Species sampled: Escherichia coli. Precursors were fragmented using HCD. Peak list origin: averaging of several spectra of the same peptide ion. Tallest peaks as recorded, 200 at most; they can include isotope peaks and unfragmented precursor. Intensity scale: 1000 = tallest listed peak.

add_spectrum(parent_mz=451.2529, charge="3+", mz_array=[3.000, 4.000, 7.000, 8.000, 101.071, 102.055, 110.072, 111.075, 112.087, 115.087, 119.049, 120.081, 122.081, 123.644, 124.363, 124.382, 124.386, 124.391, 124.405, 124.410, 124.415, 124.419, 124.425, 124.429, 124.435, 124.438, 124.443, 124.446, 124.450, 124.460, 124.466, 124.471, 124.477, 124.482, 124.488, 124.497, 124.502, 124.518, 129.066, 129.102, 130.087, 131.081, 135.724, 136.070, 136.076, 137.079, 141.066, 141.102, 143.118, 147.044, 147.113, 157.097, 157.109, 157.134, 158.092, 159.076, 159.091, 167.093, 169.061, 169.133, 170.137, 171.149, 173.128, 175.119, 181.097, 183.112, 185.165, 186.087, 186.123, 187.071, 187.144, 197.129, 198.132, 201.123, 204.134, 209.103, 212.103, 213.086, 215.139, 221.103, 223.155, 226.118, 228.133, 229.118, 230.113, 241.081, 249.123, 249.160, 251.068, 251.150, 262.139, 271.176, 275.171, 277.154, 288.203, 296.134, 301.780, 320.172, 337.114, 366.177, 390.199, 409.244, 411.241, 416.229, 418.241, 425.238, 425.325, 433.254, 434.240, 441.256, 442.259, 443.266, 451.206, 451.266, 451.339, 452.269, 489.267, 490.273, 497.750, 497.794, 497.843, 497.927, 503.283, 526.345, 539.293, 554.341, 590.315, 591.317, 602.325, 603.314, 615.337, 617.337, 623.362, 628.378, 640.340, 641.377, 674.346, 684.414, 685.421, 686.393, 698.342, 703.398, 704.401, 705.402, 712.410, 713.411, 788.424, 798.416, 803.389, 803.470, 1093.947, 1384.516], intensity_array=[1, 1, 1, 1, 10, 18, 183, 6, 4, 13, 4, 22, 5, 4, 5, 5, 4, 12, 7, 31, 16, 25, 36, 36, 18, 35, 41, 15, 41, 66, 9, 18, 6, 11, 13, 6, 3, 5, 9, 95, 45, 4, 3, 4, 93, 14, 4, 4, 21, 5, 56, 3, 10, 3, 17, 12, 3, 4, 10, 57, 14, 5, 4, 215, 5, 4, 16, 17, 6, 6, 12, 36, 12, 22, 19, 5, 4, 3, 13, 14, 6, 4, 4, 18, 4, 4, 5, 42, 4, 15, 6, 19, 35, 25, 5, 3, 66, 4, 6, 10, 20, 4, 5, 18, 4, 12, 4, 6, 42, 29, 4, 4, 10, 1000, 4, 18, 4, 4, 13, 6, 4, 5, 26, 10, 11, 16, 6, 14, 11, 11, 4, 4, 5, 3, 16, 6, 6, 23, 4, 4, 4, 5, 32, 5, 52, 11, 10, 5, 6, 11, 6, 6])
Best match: RNIGISAHIDAGK (0.99)
PTMs: none
Calculated mass: 1350.7368 Da
Share of listed intensity explained: 21%
Marked peaks:
110.072	H immonium
111.075	H immonium isotope
112.087	R-NH3 immonium
129.102	y1-H2O
130.087	y1-NH3
147.113	y1
186.123	y2-H2O
204.134	y2
275.171	y3
296.134	SAH internal
366.177	HID internal
390.199	y4
416.229	b8-H2O(2+)
425.238	b8(2+)
441.256	b4
442.259	b4 isotope
503.283	y5
526.345	a5
539.293	b10(2+)
554.341	b5
623.362	b6-H2O
640.340	y6
641.377	b6
684.414	a7
685.421	a7 isotope
712.410	b7
713.411	b7 isotope
798.416	y8